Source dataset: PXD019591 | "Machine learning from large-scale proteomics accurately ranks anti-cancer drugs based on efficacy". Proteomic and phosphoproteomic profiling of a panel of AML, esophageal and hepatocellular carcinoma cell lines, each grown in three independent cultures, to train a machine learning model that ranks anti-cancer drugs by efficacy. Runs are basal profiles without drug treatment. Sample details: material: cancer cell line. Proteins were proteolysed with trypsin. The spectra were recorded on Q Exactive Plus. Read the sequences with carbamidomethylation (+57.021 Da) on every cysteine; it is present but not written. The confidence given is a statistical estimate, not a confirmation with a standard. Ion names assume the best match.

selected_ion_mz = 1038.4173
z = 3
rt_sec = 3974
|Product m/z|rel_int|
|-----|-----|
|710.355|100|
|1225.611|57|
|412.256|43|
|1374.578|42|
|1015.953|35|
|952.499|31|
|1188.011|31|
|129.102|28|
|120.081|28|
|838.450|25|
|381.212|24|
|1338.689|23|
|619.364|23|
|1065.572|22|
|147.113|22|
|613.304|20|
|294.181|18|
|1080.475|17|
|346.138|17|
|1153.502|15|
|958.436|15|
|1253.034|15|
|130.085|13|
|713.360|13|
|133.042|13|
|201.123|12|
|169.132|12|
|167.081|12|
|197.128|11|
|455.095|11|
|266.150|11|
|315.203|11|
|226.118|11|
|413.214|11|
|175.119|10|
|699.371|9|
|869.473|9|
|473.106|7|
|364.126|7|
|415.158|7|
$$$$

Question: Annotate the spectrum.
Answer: [(710.355, "y6"), (1225.611, "y10"), (1015.953, "y17 2+"), (952.499, "y8"), (129.102, "y1-H2O"), (120.081, "imm. F"), (838.450, "y7"), (381.212, "y3"), (1338.689, "y11"), (1065.572, "y9"), (147.113, "y1"), (613.304, "y5"), (294.181, "y2"), (1080.475, "y18 2+"), (958.436, "y16 2+"), (1253.034, "y21-H3PO4 2+"), (130.085, "y1-NH3"), (713.360, "y12 2+"), (133.042, "imm. C(cam)"), (201.123, "internal SL"), (169.132, "a2"), (197.128, "b2"), (266.150, "b3-H3PO4"), (413.214, "b4-H3PO4"), (364.126, "b3")]

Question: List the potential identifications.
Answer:
1. VPS(ph)FES(ph)FEDDCSQSLCLNKPTMSFK | 0.99

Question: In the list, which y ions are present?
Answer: y1, y2, y3, y5, y6, y7, y8, y9, y10, y11, y12, y16, y17 and y18.

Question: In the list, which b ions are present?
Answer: b2 and b3.

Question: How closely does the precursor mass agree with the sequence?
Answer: By calculation the m/z is 1038.4175, which means an error of -0.2 ppm.

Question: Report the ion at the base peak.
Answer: The identity of the m/z 710.355 peak is y6: the last 6 residues (PTMSFK), charge 1+.